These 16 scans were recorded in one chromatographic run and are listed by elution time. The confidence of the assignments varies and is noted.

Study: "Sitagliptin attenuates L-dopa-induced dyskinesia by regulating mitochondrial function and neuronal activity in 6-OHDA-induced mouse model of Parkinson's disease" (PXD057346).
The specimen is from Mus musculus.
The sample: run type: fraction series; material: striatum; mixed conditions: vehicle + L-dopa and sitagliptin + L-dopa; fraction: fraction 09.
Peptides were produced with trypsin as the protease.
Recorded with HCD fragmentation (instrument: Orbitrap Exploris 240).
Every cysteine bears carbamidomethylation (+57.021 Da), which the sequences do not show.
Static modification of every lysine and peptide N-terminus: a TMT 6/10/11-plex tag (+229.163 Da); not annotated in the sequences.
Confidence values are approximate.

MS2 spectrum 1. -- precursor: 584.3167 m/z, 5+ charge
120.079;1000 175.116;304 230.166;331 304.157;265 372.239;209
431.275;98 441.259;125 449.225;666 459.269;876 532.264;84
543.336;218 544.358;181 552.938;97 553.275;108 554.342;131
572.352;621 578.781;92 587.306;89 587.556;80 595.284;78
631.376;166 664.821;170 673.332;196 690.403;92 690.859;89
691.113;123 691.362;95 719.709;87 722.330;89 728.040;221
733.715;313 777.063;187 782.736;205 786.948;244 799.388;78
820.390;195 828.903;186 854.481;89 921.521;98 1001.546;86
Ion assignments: 175.12 is y1, 304.16 is y2, 532.26 is y4, 673.33 is y11++, 449.23 is y11+++, 828.90 is y14++, 552.94 is y14+++, 733.72 is y18+++, 782.74 is y19+++, 372.24 is b2, 459.27 is b3, 572.35 is b4, 631.38 is b9++, 786.95 is b12++, 799.39 is y6-H2O, 578.78 is y9-NH3++, 664.82 is y11-NH3++, 722.33 is y12-NH3++, 820.39 is y14-NH3++, 441.26 is b3-H2O, 554.34 is b4-H2O, 431.28 is a3, 544.36 is a4, 543.34 is int(GGAK), 120.08 is imm F, 230.17 is intact tag, 553.28 is y14+++ 13C
Best candidate: AASIFGGAKPVDTAAREREVEER
Match probability: 0.90
Organism: Mus musculus

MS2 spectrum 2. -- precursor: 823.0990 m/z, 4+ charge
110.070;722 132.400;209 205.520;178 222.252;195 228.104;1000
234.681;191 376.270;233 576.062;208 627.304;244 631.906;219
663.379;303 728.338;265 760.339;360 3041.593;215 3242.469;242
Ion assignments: 376.27 is y1, 663.38 is y4, 760.34 is b10++, 110.07 is imm H
Best candidate: FRQHM[Oxidation]ENEMAHYACDCWDAESK
Match probability: 0.35
Not ruled out: FRQHMENEM[Oxidation]AHYACDCWDAESK, probability 0.25
Positional isomers that this scan does not fully resolve.

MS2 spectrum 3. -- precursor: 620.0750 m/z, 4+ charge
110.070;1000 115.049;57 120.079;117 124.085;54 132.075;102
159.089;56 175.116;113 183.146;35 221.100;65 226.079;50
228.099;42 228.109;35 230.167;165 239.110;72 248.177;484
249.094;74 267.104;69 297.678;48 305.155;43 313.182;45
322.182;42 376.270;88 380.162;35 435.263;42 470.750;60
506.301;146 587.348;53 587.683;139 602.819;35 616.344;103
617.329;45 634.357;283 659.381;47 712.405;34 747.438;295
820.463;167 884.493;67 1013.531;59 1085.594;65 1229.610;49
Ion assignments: 175.12 is y1, 322.18 is y2, 435.26 is y3, 506.30 is y4, 634.36 is y5, 747.44 is y6, 884.49 is y7, 1013.53 is y8, 1229.61 is y10, 305.16 is y2-NH3, 617.33 is y5-NH3, 221.10 is int(HT-H2O), 239.11 is int(HT), 249.09 is int(EH-H2O), 267.10 is int(EH), 313.18 is int(LQA), 110.07 is imm H, 120.08 is imm F, 230.17 is intact tag
Best candidate: NQHTLSQPLTDEHLQALFR
Match probability: 0.90
Organism: Mus musculus

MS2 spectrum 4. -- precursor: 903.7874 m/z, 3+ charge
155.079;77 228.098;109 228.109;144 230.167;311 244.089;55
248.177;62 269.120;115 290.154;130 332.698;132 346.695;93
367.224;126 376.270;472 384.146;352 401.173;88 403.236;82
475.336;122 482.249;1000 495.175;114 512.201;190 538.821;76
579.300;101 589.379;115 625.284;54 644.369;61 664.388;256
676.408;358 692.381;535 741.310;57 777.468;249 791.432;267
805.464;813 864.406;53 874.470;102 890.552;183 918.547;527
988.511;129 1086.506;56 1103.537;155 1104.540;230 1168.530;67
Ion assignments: 376.27 is y1, 475.34 is y2, 589.38 is y3, 676.41 is y4, 791.43 is y5, 367.22 is b1, 482.25 is b2, 579.30 is b3, 290.15 is b3++, 692.38 is b4, 346.70 is b4++, 805.46 is b5, 403.24 is b5++, 918.55 is b6, 874.47 is y6-CH4SO, 988.51 is y7-CH4SO, 1103.54 is y8-CH4SO, 664.39 is a4, 777.47 is a5, 890.55 is a6, 155.08 is int(PG), 244.09 is int(DQ), 269.12 is int(PGN), 384.15 is int(PGND), 512.20 is int(PGNDQ), 625.28 is int(PGNDQI), 230.17 is intact tag
Best candidate: HDPLLIPGNDQIDNM[Oxidation]DSNVK
Match probability: 0.99
Organism: Mus musculus

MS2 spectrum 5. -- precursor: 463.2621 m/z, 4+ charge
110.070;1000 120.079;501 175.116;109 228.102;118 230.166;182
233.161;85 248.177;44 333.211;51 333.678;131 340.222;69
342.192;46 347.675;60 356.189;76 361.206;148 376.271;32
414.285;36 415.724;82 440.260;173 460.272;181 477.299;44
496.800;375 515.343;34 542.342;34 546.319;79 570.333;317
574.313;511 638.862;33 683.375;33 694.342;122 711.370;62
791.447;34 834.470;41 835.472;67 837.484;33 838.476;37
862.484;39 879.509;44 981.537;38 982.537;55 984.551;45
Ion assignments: 175.12 is y1, 340.22 is y3++, 879.51 is y5, 440.26 is y5++, 496.80 is y6++, 570.33 is y7++, 638.86 is y8++, 361.21 is b1, 460.27 is b2, 574.31 is b3, 711.37 is b4, 356.19 is b4++, 515.34 is y2-NH3, 791.45 is y4-NH3, 862.48 is y5-NH3, 694.34 is b4-NH3, 347.68 is b4-NH3++, 333.21 is a1, 546.32 is a3, 683.38 is a4, 110.07 is imm H, 120.08 is imm F, 230.17 is intact tag
Best candidate: MVNHFIAEFKR
Match probability: 0.99
Organism: Mus musculus

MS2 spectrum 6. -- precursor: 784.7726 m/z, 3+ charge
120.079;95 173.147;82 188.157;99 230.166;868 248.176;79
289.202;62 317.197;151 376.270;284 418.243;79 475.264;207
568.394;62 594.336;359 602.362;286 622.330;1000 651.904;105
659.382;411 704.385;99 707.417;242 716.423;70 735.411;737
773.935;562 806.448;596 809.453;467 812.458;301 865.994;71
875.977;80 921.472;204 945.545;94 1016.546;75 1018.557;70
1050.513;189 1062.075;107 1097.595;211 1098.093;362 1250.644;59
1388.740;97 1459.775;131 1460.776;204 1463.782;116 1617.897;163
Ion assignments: 376.27 is y1, 602.36 is y3, 659.38 is y4, 806.45 is y5, 921.47 is y6, 1050.51 is y7, 704.39 is y8++, 1617.90 is y10, 809.45 is y10++, 865.99 is y11++, 1018.56 is y14++, 317.20 is b1, 418.24 is b2, 475.26 is b3, 622.33 is b4, 735.41 is b5, 945.55 is b7, 651.90 is b8++, 716.42 is b9++, 773.94 is b10++, 875.98 is b12++, 707.42 is b9-H2O++, 289.20 is a1, 594.34 is a4, 568.39 is int(PIK), 812.46 is int(PIKED), 120.08 is imm F, 230.17 is intact tag
Best candidate: STGFIPIKEDFGPEK
Match probability: 0.99
Organism: Mus musculus

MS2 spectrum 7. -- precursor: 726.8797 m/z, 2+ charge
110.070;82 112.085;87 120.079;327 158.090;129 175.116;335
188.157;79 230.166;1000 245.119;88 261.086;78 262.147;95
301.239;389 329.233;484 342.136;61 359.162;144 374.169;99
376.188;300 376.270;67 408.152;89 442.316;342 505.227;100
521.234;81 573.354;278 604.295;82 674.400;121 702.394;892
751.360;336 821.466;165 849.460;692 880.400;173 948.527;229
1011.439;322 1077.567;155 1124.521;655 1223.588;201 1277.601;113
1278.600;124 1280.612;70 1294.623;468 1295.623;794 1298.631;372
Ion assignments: 175.12 is y1, 262.15 is y2, 376.19 is y3, 505.23 is y4, 604.30 is y5, 751.36 is y6, 880.40 is y7, 1011.44 is y8, 1124.52 is y9, 329.23 is b1, 442.32 is b2, 573.35 is b3, 702.39 is b4, 849.46 is b5, 948.53 is b6, 1077.57 is b7, 158.09 is y1-NH3, 245.12 is y2-NH3, 359.16 is y3-NH3, 301.24 is a1, 674.40 is a4, 821.47 is a5, 261.09 is int(ME), 374.17 is int(LME), 408.15 is int(MEF), 521.23 is int(LMEF), 112.09 is imm R-NH3, 120.08 is imm F, 230.17 is intact tag
Best candidate: VLMEFVENSR
Match probability: 0.99
Organism: Mus musculus

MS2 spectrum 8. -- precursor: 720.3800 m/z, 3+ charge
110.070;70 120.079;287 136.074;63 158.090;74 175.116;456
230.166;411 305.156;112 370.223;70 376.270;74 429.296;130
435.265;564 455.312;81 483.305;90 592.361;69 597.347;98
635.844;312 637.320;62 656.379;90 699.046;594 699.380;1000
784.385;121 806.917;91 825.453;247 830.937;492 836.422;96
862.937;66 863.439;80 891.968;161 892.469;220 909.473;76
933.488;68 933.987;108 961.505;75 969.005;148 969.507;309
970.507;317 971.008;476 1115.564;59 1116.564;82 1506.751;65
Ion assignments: 175.12 is y1, 435.27 is y3, 637.32 is y5, 784.39 is y6, 635.84 is y8++, 806.92 is y12++, 891.97 is y14++, 862.94 is b12++, 158.09 is y1-NH3, 305.16 is y2-NH3, 370.22 is b2-CH4SO, 483.31 is b3-CH4SO, 597.35 is b5-CH4SO, 825.45 is b7-CH4SO, 699.05 is prec-CH4SO+++, 120.08 is imm F, 230.17 is intact tag, 699.38 is prec-CH4SO+++ 13C, 863.44 is b12++ 13C, 892.47 is y14++ 13C
Best candidate: M[Oxidation]GIGGLDKEFSDIFR
Match probability: 0.99
Organism: Mus musculus

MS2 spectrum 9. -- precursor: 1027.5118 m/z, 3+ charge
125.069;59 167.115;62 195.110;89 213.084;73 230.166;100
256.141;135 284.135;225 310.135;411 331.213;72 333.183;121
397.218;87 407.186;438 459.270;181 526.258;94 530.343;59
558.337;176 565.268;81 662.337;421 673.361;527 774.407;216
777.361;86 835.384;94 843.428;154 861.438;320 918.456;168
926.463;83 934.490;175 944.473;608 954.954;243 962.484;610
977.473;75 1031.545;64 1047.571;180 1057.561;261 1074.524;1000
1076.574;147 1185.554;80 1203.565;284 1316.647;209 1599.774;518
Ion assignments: 333.18 is y3, 662.34 is y6, 777.36 is y7, 977.47 is y9, 1074.52 is y10, 1203.57 is y11, 1316.65 is y12, 1599.77 is y14, 954.95 is y17++, 331.21 is b1, 459.27 is b2, 558.34 is b3, 673.36 is b4, 774.41 is b5, 861.44 is b6, 962.48 is b7, 1185.55 is y11-H2O, 843.43 is b6-H2O, 944.47 is b7-H2O, 1057.56 is b8-H2O, 530.34 is a3, 934.49 is a7, 167.12 is int(PP-CO), 195.11 is int(PP), 213.08 is int(PD), 256.14 is int(PW-CO), 284.14 is int(PW), 310.14 is int(PPD), 397.22 is int(PWL), 407.19 is int(PPPD), 526.26 is int(PWLE), 230.17 is intact tag
Best candidate: TQVDTSTLPPPDPWLEPSLDTVETGR
Match probability: 0.99
Organism: Mus musculus

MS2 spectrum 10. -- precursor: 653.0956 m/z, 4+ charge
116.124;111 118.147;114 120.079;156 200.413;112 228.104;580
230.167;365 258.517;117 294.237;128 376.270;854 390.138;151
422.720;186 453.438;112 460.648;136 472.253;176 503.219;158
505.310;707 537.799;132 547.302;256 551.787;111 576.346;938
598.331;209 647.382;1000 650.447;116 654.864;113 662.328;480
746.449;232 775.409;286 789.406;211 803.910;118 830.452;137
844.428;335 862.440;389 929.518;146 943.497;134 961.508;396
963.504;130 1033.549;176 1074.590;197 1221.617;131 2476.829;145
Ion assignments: 376.27 is y1, 505.31 is y2, 576.35 is y3, 647.38 is y4, 746.45 is y5, 1033.55 is y8, 547.30 is b3, 662.33 is b4, 775.41 is b5, 862.44 is b6, 961.51 is b7, 1074.59 is b8, 1221.62 is b9, 598.33 is b4-CH4SO, 844.43 is b6-H2O, 943.50 is b7-H2O, 390.14 is int(M[Oxidation]GAN), 230.17 is intact tag
Best candidate: M[Oxidation]GIDISVLM[Oxidation]GANIASEVAAEK
Match probability: 0.99
Organism: Mus musculus

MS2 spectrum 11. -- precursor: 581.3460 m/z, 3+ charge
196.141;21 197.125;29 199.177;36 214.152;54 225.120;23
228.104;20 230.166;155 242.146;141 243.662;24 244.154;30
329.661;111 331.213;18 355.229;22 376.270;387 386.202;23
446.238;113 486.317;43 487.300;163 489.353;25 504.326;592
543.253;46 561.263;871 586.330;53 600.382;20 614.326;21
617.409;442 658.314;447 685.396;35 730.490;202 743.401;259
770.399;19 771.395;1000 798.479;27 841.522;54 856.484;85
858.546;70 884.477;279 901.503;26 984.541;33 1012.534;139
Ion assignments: 376.27 is y1, 504.33 is y2, 617.41 is y3, 730.49 is y4, 858.55 is y5, 486.32 is y6++, 331.21 is b1, 446.24 is b2, 561.26 is b3, 658.31 is b4, 771.40 is b5, 884.48 is b6, 1012.53 is b7, 487.30 is y2-NH3, 244.15 is y2-NH3++, 600.38 is y3-NH3, 841.52 is y5-NH3, 543.25 is b3-H2O, 743.40 is a5, 856.48 is a6, 984.54 is a7, 214.15 is int(LQ-CO), 242.15 is int(LQ), 355.23 is int(LLQ), 230.17 is intact tag
Best candidate: TDDPLLQLLQK
Match probability: 0.99
Organism: Mus musculus

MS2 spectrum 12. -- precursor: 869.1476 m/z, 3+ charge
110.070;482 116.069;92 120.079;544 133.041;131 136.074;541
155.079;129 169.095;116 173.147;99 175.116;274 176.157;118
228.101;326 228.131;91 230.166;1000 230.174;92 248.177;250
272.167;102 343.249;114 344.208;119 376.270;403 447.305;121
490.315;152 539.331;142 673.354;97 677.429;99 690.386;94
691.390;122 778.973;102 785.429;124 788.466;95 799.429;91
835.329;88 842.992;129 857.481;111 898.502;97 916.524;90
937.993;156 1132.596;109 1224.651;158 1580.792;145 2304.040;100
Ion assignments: 175.12 is y1, 937.99 is y14++, 343.25 is b1, 490.32 is b2, 788.47 is b5, 842.99 is b11++, 916.52 is b12++, 120.08 is imm F, 230.17 is intact tag
Best candidate: LFLQGPKIAEEFEVELER
Match probability: 0.85

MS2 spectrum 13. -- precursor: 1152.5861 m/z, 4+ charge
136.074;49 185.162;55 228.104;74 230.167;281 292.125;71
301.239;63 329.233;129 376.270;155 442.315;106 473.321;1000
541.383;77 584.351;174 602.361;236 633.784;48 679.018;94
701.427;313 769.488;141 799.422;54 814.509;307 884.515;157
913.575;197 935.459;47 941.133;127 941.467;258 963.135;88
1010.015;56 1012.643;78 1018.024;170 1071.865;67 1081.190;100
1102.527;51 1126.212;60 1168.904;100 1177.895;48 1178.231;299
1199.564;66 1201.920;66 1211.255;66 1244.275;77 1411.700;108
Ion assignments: 376.27 is y1, 473.32 is y2, 602.36 is y3, 701.43 is y4, 814.51 is y5, 913.58 is y6, 1012.64 is y7, 329.23 is b1, 442.32 is b2, 541.38 is b3, 769.49 is b5, 884.52 is b6, 1018.02 is b15++, 679.02 is b15+++, 584.35 is y3-H2O, 301.24 is a1, 292.13 is int(QY), 136.07 is imm Y, 230.17 is intact tag
Best candidate: VLVLDDTNHERERLDQLFEM[Oxidation]ADQYQYQVVLVEPK
Match probability: 0.90
Organism: Mus musculus

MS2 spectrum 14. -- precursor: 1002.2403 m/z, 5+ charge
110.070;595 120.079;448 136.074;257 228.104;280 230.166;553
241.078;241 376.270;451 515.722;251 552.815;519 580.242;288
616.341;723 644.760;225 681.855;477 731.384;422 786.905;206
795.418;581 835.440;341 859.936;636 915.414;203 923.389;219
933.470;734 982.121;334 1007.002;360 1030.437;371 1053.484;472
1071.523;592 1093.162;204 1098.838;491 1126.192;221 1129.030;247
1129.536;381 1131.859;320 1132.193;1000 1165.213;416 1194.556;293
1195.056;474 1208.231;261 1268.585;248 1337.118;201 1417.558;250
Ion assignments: none
Best candidate: no peptide assigned

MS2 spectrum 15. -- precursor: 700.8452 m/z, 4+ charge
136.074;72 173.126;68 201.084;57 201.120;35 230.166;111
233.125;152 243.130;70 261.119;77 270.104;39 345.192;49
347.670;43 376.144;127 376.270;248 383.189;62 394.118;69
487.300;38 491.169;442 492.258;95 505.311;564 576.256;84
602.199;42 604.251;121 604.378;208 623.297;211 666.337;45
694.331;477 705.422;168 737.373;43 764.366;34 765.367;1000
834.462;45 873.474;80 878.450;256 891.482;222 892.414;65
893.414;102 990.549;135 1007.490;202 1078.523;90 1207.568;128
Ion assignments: 376.27 is y1, 505.31 is y2, 604.38 is y3, 705.42 is y4, 834.46 is y5, 891.48 is y6, 990.55 is y7, 345.19 is b1, 492.26 is b2, 623.30 is b3, 694.33 is b4, 765.37 is b5, 878.45 is b6, 1007.49 is b7, 1078.52 is b8, 1207.57 is b9, 487.30 is y2-H2O, 873.47 is y6-H2O, 666.34 is a4, 737.37 is a5, 173.13 is int(TV-CO), 201.08 is int(EA), 201.12 is int(TV), 233.13 is int(PY-CO), 243.13 is int(LE), 261.12 is int(PY), 376.14 is int(PYD), 394.12 is int(YDD), 491.17 is int(PYDD), 604.25 is int(PYDDI), 136.07 is imm Y, 230.17 is intact tag
Best candidate: DFMAALEAEPYDDIVGETVEK
Match probability: 0.99
Organism: Mus musculus

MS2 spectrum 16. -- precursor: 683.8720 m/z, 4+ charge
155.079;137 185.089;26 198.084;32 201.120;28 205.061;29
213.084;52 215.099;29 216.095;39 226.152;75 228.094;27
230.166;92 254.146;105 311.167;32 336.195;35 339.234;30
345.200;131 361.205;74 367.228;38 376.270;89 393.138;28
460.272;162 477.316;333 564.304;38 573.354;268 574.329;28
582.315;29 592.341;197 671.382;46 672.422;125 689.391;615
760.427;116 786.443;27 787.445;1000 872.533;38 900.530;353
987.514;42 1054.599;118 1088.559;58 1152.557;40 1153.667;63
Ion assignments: 376.27 is y1, 477.32 is y2, 592.34 is y3, 689.39 is y4, 345.20 is y4++, 760.43 is y5, 1152.56 is y9, 361.21 is b1, 460.27 is b2, 573.35 is b3, 672.42 is b4, 787.45 is b5, 900.53 is b6, 1054.60 is b8, 1153.67 is b9, 574.33 is y3-H2O, 671.38 is y4-H2O, 336.20 is y4-H2O++, 987.51 is y8-CH4SO, 1088.56 is y9-CH4SO, 872.53 is a6, 155.08 is int(PG), 185.09 is int(PD-CO), 198.08 is int(NT-H2O), 201.12 is int(TV), 205.06 is int(GM[Oxidation]), 213.08 is int(PD), 215.10 is int(VD), 216.10 is int(NT), 254.15 is int(PGV), 367.23 is int(LPGV), 393.14 is int(TSGM[Oxidation]), 582.32 is int(PGVINT), 230.17 is intact tag
Best candidate: MVLVDLPGVINTVTSGM[Oxidation]APDTK
Match probability: 0.99